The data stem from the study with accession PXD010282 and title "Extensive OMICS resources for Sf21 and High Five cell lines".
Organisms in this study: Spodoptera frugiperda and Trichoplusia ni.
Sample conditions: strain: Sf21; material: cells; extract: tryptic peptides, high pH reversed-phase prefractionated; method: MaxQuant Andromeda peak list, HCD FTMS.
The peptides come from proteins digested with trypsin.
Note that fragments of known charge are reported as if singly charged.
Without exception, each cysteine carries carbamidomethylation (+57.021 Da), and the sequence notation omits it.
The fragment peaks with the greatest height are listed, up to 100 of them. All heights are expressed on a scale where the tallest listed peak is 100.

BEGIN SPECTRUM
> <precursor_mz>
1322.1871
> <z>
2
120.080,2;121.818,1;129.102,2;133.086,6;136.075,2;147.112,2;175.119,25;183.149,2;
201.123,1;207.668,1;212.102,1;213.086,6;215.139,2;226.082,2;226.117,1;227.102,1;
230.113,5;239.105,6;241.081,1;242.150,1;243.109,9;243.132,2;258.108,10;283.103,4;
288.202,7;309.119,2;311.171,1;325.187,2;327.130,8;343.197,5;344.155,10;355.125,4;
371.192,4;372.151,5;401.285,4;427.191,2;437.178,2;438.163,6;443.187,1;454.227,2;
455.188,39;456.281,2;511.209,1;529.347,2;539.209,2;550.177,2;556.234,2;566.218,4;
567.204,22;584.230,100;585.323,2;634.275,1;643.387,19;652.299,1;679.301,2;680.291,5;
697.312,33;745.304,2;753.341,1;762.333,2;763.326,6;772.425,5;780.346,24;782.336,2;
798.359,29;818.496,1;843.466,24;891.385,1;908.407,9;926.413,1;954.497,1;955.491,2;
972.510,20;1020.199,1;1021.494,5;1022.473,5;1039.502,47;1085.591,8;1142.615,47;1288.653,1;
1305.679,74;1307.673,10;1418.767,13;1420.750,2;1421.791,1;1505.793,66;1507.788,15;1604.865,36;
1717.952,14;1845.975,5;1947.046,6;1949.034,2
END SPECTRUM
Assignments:
* 136.075 = imm. Y
* 175.119 = y_1+
* 201.123 = int. SI
* 212.102 = int. TQ-H2O
* 213.086 = b_2+
* 215.139 = int. LT
* 230.113 = int. TQ
* 242.150 = int. QL
* 243.109 = int. NQ
* 243.132 = int. EL
* 258.108 = int. QE
* 288.202 = y_2+
* 309.119 = b_3-H2O+
* 325.187 = int. LTQ-H2O
* 327.130 = b_3+
* 343.197 = int. LTQ
* 344.155 = int. TNQ
* 371.192 = int. QEL
* 372.151 = int. NQE
* 401.285 = y_3+
* 427.191 = a_4+
* 437.178 = b_4-H2O+
* 438.163 = b_4-NH3+
* 443.187 = int. AENQ
* 455.188 = b_4+
* 456.281 = int. LTQL
* 529.347 = y_4+
* 556.234 = a_5+
* 566.218 = b_5-H2O+
* 567.204 = b_5-NH3+
* 584.230 = b_5+
* 643.387 = y_5+
* 679.301 = b_6-H2O+
* 680.291 = b_6-NH3+
* 697.312 = b_6+
* 772.425 = y_6+
* 780.346 = b_7-H2O+
* 798.359 = b_7+
* 843.466 = y_7+
* 908.407 = b_8-H2O+
* 926.413 = b_8+
* 954.497 = y_8-H2O+
* 955.491 = y_8-NH3+
* 972.510 = y_8+
* 1021.494 = b_9-H2O+
* 1022.473 = b_9-NH3+
* 1039.502 = b_9+
* 1085.591 = y_9+
* 1142.615 = y_10+
* 1288.653 = y_11-NH3+
* 1305.679 = y_11+
* 1418.767 = y_12+
* 1505.793 = y_13+
* 1604.865 = y_14+
* 1717.952 = y_15+
* 1947.046 = y_17+
Best candidate: [Gln->pyro-Glu]-QTNQELTQLVSIYGLEAENQLLR (55%) / [Gln->pyro-Glu]-QTNQELTQLVSLYGLEAENQLLR (45%)
These differ only by I and L, which have the same mass.